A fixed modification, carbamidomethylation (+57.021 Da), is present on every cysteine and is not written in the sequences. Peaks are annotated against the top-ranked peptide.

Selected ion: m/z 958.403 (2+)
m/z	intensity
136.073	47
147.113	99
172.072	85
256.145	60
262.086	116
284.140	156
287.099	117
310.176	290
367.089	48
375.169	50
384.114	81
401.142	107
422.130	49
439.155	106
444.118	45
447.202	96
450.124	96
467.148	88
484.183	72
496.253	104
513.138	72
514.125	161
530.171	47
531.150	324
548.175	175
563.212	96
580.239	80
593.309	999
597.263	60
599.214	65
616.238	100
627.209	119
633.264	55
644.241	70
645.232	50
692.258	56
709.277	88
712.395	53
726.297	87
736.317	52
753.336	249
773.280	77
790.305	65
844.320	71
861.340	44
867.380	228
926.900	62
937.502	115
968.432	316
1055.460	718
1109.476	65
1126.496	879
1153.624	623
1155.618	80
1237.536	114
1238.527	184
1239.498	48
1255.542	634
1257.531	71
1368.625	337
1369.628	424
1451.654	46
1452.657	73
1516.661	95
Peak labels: 147.113 y1 +K | 310.176 y2 +Y | 496.253 y3 +W | 593.309 y4 +P | 753.336 y5 +C | 867.380 y6 +N | 968.432 y7 +T | 1055.460 y8 +S | 1126.496 y9 +A | 1255.542 y10 +E | 1368.625 y11 +L | 172.072 b2 +NG | 287.099 b3 +D | 401.142 b4 +N | 548.175 b5 +M[Oxidation] | 790.305 b7 +LE | 861.340 b8 +A | 736.317 y5-NH3 | 1109.476 y9-NH3 | 1237.536 y10-H2O | 1238.527 y10-NH3 | 1451.654 y12-CH4SO | 384.114 b4-NH3 | 530.171 b5-H2O | 531.150 b5-NH3 | 597.263 b6-CH4SO | 644.241 b6-NH3 | 773.280 b7-NH3 | 844.320 b8-NH3 | 256.145 internal PW-CO | 262.086 internal NM[Oxidation] | 284.140 internal PW | 375.169 internal NM[Oxidation]L | 447.202 internal PWY | 1369.628 y11 13C | 1452.657 y12-CH4SO 13C
ID: NGDNM[Oxidation]LEASTNCPWYK
Match confidence: 0.99
Could also be: none found
Intensity explained: 74%
From protein: Elongation factor 1-alpha (TEF, Q09069)
Location: 196-211
Protein's organism: Sordaria macrospora
Order not shown by the fragments: N1-G2

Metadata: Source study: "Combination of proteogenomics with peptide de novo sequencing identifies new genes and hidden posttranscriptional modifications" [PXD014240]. This one is from Sordaria macrospora. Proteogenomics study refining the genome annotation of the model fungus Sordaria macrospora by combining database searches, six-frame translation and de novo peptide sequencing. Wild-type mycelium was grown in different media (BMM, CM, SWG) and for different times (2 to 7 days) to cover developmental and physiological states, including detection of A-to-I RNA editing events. Experimental condition: strain: R19027 (wild type); genotype: wild type; genome: PRJNA391581; material: mycelium; time: 7 days; medium: BMM liquid medium; method: trypsin digestion, pH 8. Peptides were generated by digestion with trypsin.